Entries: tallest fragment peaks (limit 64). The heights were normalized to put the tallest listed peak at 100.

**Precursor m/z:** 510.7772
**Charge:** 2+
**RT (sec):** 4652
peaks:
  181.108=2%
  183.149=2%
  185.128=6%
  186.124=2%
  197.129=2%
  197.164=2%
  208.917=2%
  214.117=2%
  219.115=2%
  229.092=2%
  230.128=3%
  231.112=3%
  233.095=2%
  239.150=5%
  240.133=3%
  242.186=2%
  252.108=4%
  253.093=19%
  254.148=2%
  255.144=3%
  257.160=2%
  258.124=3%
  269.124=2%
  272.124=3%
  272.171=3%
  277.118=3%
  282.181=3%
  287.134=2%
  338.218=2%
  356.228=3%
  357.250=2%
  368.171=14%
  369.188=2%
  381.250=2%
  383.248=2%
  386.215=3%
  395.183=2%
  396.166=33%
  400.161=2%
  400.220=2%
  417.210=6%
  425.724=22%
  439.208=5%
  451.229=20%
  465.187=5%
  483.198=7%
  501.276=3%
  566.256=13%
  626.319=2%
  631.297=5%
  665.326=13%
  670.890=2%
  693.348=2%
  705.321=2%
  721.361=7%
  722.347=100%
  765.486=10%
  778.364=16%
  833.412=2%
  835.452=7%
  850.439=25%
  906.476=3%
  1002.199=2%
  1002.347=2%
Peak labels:
- y3, 451.229
- y4, 566.256
- y5, 665.326
- y6, 722.347
- y7, 850.439
- y7++, 425.724
- b4, 356.228
- y2-NH3, 287.134
- y6-NH3, 705.321
- y7-NH3, 833.412
- y7-NH3++, 417.210
- b3-NH3, 282.181
- b4-H2O, 338.218
- internal KG, 186.124
- internal LK, 242.186
- internal GVD, 272.124
- internal FE, 277.118
- internal KGVD, 400.220
Possible peptides:
- GLKGVDFER (99%)
Calculated monoisotopic mass: 1019.5400 Da | Precursor error: -0.1 ppm | Protein's organism: Chlorobaculum tepidum

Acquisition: Species of origin: Chlorobaculum tepidum TLS. Experimental condition: material: whole cell lysate; time: 40 hours post incubation. Proteolytic enzyme: trypsin. Method used for fragmentation: HCD.